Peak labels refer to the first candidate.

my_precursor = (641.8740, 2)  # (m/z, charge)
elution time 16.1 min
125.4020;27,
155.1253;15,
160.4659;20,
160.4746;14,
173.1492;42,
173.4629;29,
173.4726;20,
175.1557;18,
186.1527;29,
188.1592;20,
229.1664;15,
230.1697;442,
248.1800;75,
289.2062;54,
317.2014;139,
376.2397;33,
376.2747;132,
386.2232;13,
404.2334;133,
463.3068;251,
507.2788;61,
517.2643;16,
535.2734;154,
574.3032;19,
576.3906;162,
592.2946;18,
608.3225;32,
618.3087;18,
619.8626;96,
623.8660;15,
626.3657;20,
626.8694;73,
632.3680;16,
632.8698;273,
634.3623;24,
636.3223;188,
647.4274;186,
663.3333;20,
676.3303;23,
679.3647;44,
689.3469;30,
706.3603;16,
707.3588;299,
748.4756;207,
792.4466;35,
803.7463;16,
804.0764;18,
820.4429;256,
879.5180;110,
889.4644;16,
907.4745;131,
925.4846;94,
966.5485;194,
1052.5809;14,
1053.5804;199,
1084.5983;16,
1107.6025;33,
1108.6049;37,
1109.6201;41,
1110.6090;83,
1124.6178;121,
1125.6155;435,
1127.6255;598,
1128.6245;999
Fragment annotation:
230.1697	cleaved tag
289.2062	a1
317.2014	b1
376.2397	a2
376.2747	y1
386.2232	b2-H2O
404.2334	b2
463.3068	y2
507.2788	a3
517.2643	b3-H2O
535.2734	b3
576.3906	y3
608.3225	a4
618.3087	b4-H2O
632.8698	parent-H2O 2+
636.3223	b4
647.4274	y4
679.3647	a5
689.3469	b5-H2O
707.3588	b5
748.4756	y5
792.4466	a6
820.4429	b6
879.5180	y6
889.4644	b7-H2O
907.4745	b7
966.5485	y7
Call: [TMT6plex]-SSMTALSK[TMT6plex] (99%)
Formula: C49[13C]8H101N11[15N]2O17S
Precursor mass error: -2.6 ppm
Share of listed intensity explained: 52%
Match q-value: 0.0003
Protein match: Elongation factor 2 (CTHT_0033570, G0S5T7)
Protein positions: 573-580
Protein's organism: Chaetomium thermophilum
Measured neutral mass: 1281.733 Da
Order taken from the database: none

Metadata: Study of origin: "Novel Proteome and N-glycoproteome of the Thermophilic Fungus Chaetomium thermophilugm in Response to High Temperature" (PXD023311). Species: Thermochaetoides thermophila. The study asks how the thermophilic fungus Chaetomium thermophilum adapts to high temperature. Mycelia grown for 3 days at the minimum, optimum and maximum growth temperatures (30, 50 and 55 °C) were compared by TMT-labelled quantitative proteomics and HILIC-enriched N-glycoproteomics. Sample details: strain: CGMCC 3.17990; material: mycelium; medium: CCM medium; time: 3 days growth; temperature: 30, 50 and 55 °C mixed in one TMT set; fraction: 18. Proteolysis: trypsin. Instrument: Q Exactive Plus (fragmentation by HCD).